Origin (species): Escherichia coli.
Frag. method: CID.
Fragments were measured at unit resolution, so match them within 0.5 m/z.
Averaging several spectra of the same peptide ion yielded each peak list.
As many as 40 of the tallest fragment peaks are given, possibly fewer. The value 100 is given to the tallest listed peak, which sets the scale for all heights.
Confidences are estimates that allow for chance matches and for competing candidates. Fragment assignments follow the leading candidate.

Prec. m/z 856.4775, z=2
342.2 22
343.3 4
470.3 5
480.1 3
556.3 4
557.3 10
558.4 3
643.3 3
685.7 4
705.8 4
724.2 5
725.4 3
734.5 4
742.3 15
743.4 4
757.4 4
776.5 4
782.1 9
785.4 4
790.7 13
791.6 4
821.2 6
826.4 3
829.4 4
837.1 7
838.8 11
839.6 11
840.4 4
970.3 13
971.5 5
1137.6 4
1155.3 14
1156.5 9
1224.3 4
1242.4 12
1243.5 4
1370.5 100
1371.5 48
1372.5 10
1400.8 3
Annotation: 342.2 y3; 470.3 y4; 557.3 y5; 757.4 y14++; 556.3 b5; 1155.3 b11; 1242.4 b12; 1370.5 b13; 790.7 b15++; 1137.6 b11-H2O; 742.3 b7 or y7; 970.3 b9 or y9; 558.4 y5 13C; 1243.5 b12 13C; 1371.5 b13 13C
Matches:
#1 VVIDESVIDGQSKPLL (99%)
PTMs: none
Intensity explained: 67%
Protein match: ATP-dependent Clp protease ATP-binding subunit ClpX (clpX, P0A6H1)
Organism: Escherichia coli
Order taken from the database: I3-E5, S6-Q11, P14-L15